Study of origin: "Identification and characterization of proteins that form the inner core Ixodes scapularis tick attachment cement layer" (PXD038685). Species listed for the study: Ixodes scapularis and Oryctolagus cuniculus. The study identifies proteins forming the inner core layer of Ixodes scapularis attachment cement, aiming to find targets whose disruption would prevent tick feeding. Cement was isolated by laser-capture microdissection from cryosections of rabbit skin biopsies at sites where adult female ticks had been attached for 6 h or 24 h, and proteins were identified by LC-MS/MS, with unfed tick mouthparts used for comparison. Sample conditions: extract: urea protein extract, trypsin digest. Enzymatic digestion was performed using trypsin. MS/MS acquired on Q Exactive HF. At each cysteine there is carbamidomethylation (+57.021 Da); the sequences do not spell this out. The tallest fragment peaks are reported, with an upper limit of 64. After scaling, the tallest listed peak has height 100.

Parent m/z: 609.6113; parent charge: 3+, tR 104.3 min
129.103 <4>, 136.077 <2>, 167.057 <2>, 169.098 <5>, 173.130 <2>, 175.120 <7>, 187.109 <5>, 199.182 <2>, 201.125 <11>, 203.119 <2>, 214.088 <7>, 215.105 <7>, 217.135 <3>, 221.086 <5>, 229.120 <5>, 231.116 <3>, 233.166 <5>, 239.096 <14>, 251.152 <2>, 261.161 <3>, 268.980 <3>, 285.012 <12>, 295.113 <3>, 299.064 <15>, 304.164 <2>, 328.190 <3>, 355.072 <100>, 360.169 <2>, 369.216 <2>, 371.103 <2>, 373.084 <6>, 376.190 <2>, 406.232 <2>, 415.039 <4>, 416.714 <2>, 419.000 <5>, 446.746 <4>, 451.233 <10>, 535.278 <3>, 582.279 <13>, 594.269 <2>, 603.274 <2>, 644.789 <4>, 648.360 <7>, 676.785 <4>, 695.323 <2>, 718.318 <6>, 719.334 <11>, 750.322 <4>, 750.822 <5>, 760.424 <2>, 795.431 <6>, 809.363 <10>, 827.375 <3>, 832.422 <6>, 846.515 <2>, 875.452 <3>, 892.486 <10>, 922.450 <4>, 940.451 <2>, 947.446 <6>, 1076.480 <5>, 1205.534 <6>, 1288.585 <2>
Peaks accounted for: y1 at 175.120 | y2 at 304.164 | y3 at 451.233 | y4 at 582.279 | y5 at 719.334 | y5^2 at 360.169 | y6 at 832.422 | y6^2 at 416.714 | y7 at 947.446 | y8 at 1076.480 | y9 at 1205.534 | y9^2 at 603.274 | y10^2 at 676.785 | y11^2 at 750.322 | b2 at 215.105 | b3 at 328.190 | y9-18^2 at 594.269 | y10-64^2 at 644.789 | a2 at 187.109 | internal DIF at 376.190 | y11^2 M+1 at 750.822
Candidate peptides: {"VDIFM[Oxidation]EEDLHMFER": "99%"}
Modifications: oxidation on M5
Molecular formula: C80H119N19O26S2
Mass error: +5.8 ppm
Share of listed intensity explained: 26%
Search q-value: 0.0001
Precursor neutral mass: 1825.812 Da
Residues whose order the peaks leave open: V1-D2